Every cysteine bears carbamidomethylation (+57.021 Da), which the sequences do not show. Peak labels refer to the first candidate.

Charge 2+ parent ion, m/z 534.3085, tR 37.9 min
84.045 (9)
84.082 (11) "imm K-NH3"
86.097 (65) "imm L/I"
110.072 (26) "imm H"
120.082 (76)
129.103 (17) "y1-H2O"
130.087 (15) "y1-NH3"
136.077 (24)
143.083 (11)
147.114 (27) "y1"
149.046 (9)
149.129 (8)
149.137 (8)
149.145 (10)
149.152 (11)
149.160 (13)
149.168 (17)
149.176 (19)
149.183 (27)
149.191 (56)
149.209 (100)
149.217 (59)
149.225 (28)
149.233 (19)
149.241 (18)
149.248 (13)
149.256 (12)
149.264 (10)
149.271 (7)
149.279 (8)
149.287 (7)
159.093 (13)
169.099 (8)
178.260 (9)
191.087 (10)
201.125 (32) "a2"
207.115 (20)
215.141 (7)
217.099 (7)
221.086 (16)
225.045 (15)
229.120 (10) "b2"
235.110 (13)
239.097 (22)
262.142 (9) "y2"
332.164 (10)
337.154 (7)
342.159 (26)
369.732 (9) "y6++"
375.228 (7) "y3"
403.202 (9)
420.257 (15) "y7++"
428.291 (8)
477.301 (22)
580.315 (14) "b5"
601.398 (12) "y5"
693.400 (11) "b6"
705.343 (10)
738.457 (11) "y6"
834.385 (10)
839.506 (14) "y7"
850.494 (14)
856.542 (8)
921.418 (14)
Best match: DLTHLILDK
Certainty: 0.99
Other candidates: nothing close
Molecular formula: C48H82N12O15
Theoretical neutral mass: 1066.6023 Da
Error: +0.2 ppm
Backbone bonds with an ion: 7 of 8
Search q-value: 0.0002
Source protein: Neuroguidin (NGDN, Q8NEJ9)
Organism: Homo sapiens
Observed mass: 1066.602 Da
Termini: one end was not made by the enzyme

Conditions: Organism: Homo sapiens. Sample conditions: material: cell lysate affinity pull-down; extract: anti-HA pull-down. The protease used was trypsin. How were the spectra acquired? On Orbitrap Fusion Lumos, using HCD.